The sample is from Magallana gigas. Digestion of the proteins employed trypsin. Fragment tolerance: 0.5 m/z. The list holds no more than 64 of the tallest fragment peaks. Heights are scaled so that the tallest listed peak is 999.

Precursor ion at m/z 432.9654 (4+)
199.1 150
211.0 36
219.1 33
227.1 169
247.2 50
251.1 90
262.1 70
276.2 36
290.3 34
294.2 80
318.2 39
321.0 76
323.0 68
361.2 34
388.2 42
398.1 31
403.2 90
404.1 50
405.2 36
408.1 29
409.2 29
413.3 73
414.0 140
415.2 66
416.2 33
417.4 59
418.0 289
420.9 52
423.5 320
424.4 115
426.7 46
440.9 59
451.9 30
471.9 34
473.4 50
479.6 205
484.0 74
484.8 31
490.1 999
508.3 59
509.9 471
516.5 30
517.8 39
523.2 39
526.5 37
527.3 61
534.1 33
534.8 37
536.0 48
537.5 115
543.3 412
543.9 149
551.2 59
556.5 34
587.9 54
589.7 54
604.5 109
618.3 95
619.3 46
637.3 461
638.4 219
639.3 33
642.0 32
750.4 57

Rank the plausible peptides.
TC(cam)FLHQYIDKEFK (0.99)

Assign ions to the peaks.
490.1: y11³⁺, 543.3: y12³⁺, 423.5: y3, 479.6: b11³⁺, 424.4: y3 M+1, 604.5: y9²⁺, 294.2: y2, 262.1: b2, 409.2: b3

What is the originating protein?
small monomeric GTPase (A0A8W8MZS9), residues 43 to 55; the same sequence is also encoded elsewhere (other genes: 1).

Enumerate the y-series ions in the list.
y2, y3, y9, y11 and y12.

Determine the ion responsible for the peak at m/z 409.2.
m/z 409.2 is labelled b3, which refers to the first 3 residues (TCF), charge 1+.

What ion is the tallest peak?
The signal at m/z 490.1 corresponds to y11³⁺, namely the last 11 residues (FLHQYIDKEFK), charge 3+.